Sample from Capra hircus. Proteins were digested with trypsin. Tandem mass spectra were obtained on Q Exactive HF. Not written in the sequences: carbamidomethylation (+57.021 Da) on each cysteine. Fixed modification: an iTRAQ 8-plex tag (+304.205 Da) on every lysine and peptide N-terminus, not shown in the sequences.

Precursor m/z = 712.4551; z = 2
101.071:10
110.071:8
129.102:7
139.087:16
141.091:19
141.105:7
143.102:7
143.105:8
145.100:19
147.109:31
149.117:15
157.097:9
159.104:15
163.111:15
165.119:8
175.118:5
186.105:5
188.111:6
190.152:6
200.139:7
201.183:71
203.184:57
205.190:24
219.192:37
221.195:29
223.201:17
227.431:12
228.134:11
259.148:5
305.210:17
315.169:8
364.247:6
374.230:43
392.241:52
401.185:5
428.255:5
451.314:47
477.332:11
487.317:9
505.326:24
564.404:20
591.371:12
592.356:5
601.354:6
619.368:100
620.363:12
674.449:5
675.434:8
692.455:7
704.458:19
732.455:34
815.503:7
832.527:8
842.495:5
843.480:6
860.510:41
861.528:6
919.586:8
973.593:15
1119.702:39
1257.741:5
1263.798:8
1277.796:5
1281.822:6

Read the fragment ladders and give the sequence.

The neutral mass is 1422.896 Da for the 2+ precursor at m/z 712.4551.

y ladder from the C-terminus, baseline water + proton = 19.018:
y1 451.314: +432.296 = K(+304.21)
y2 564.404: +113.090 = L/I
y3 692.455: +128.051 = Q
y5 919.586: +227.131 = perhaps A + R, or L/I + N, or Q + V (order unknown)
Between the last y ion and the whole peptide (MH+): 504.32 = perhaps L/I + S, or T + V, after taking off the terminal +304.21 (order unknown)

b series (read from the N-terminus; start 1.007, a proton):
b1 392.241: +391.234 = S with the terminal +304.21
b2 505.326: +113.085 = L/I
b3 619.368: +114.042 = N
b4 732.455: +113.087 = L/I
b5 860.510: +128.055 = Q
b6 973.593: +113.083 = L/I
Gap from the last b ion to MH+ - H2O: 432.30 = K(+304.21)

For the matched peptide, SLNIQLK, the calculated mass is 1422.902 Da. The ladders do not distinguish L from I.

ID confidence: 98%
Ions assigned:
imm(Q): 101.071
intact tag: 305.210
a1: 364.247
b1: 392.241
y1: 451.314
a2: 477.332
b2-H2O: 487.317
b2: 505.326
y2: 564.404
a3: 591.371
b3-H2O: 601.354
b3: 619.368
y3-H2O: 674.449
y3-NH3: 675.434
y3: 692.455
a4: 704.458
b4: 732.455
b5-H2O: 842.495
b5-NH3: 843.480
b5: 860.510
y5: 919.586
b6: 973.593